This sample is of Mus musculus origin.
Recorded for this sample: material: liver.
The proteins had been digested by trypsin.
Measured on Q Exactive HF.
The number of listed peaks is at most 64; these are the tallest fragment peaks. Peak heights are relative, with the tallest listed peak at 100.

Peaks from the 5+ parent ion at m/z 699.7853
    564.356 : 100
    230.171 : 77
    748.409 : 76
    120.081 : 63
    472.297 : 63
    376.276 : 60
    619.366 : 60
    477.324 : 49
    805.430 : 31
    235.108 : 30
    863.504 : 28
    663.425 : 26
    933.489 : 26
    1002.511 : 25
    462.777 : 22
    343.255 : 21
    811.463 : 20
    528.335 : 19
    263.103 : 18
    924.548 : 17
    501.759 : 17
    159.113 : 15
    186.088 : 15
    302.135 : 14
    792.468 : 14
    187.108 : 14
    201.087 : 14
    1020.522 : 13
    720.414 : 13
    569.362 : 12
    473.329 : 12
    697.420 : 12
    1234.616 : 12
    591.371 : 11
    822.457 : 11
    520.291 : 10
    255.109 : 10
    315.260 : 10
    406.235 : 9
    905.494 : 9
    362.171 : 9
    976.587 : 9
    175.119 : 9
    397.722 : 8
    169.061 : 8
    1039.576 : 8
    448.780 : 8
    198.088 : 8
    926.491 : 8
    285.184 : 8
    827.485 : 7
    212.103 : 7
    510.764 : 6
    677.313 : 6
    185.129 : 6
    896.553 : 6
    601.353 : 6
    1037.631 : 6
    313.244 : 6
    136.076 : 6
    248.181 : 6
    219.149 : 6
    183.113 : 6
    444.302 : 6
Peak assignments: y1 +K[TMT6plex] = 376.276, y2 +T = 477.324, y3 +S = 564.356, y4 +V = 663.425, y5 +E = 792.468, y6 +A = 863.504, y7 +I = 976.587, b1 +[TMT6plex]-I = 343.255, b2 +E = 472.297, b3 +F = 619.366, b4 +E = 748.409, b5 +G = 805.430, b6 +Q = 933.489, b7 +S = 1020.522, b9 +VD = 1234.616, b3-H2O = 601.353, b7-H2O = 1002.511, a1 = 315.260, a2 = 444.302, a3 = 591.371, a4 = 720.414, a6 = 905.494, internal SV-CO = 159.113, internal IA = 185.129, internal GQ = 186.088, internal SV = 187.108, internal AE = 201.087, internal PN = 212.103, internal DF-CO = 235.108, internal DF = 263.103, internal SVD = 302.135, internal VDF = 362.171, internal PNK[TMT6plex] = 569.362, internal PNK[TMT6plex]Q = 697.420, internal PNK[TMT6plex]QN = 811.463, internal PNK[TMT6plex]QNL = 924.548, imm F = 120.081, cleaved tag = 230.171
Leading candidate: [TMT6plex]-IEFEGQSVDFVDPNK[TMT6plex]QNLIAEVSTK[TMT6plex]
Match probability: 0.99
Elemental formula: C148[13C]12H255N34[15N]3O49
Calculated mass: 3493.8913 Da
Mass error: -0.3 ppm
Explained intensity: 81%
Protein: Carbamoyl-phosphate synthase [ammonia], mitochondrial (Cps1, Q8C196)
Protein positions: 183-207
Precursor neutral mass: 3493.890 Da